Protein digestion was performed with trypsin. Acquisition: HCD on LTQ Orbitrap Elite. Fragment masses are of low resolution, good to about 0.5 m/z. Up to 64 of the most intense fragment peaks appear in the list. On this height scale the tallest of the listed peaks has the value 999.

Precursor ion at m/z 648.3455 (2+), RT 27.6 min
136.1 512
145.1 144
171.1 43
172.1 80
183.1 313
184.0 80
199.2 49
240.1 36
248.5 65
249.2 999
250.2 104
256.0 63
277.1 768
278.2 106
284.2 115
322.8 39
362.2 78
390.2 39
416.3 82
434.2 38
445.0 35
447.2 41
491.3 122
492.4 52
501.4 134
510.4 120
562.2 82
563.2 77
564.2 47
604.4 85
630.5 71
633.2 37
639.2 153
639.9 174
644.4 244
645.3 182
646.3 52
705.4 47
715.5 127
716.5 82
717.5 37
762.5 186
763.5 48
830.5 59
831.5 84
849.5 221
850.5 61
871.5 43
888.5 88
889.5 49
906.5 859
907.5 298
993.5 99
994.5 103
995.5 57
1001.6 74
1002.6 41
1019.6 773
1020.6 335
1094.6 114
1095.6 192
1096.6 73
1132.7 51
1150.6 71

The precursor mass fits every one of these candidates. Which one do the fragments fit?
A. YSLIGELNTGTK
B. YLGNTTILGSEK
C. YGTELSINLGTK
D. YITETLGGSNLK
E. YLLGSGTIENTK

Chosen: E (YLLGSGTIENTK). b and y ion matches: 4 for A, 7 for B, 5 for C, 4 for D and 14 for E.

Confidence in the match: very high, 99%
Labelled peaks: a2 at 249.2, b2 at 277.1, b3 at 390.2, y8-H2O++ at 416.3, b4 at 447.2, y4 at 491.3, y4 13C at 492.4, y10-H2O++ at 501.4, y10++ at 510.4, y5 at 604.4, p-H2O++ at 639.2, y6 at 705.4, y7 at 762.5, y7 13C at 763.5, y8-H2O at 831.5, y8 at 849.5, y8 13C at 850.5, y9-H2O at 888.5, y9 at 906.5, y9 13C at 907.5, y10-H2O at 1001.6, y10 at 1019.6, y10 13C at 1020.6